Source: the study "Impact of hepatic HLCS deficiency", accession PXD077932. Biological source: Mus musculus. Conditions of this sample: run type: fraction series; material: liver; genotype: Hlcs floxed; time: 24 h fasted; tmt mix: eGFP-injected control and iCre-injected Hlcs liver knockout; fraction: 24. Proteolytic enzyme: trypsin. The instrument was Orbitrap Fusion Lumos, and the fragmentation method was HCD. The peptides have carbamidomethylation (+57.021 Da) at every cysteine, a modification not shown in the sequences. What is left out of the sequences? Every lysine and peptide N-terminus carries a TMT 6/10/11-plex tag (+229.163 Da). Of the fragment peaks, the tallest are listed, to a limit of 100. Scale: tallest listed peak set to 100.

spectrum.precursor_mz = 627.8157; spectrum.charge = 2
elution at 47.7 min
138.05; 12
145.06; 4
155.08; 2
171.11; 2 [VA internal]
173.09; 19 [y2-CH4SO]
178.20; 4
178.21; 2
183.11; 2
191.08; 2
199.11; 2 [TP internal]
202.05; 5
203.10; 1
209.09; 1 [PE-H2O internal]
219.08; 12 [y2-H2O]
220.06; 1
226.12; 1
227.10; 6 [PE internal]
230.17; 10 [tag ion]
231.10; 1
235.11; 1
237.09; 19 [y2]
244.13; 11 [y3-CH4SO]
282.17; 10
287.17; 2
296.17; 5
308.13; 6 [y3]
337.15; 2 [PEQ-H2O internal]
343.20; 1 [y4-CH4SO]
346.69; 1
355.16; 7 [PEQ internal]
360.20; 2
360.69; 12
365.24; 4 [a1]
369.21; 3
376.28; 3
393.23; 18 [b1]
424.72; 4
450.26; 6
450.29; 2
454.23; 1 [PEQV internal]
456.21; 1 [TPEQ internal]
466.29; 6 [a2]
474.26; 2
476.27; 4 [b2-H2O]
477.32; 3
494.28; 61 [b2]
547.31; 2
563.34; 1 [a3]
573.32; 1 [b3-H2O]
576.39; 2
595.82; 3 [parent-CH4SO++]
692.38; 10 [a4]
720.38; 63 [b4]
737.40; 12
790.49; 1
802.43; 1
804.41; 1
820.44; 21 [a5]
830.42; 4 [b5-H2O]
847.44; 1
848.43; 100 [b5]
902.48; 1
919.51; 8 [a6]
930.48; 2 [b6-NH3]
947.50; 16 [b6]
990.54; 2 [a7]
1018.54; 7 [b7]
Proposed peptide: YTPEQVAM[+15.9949]A 0.99
Calculated mass: 1253.6165 Da | Mass error: +0.3 ppm | Cleavages seen: 6 of 8 | Taxon: Mus musculus | Precursor neutral mass: 1253.617 Da | Termini: one end was not made by the enzyme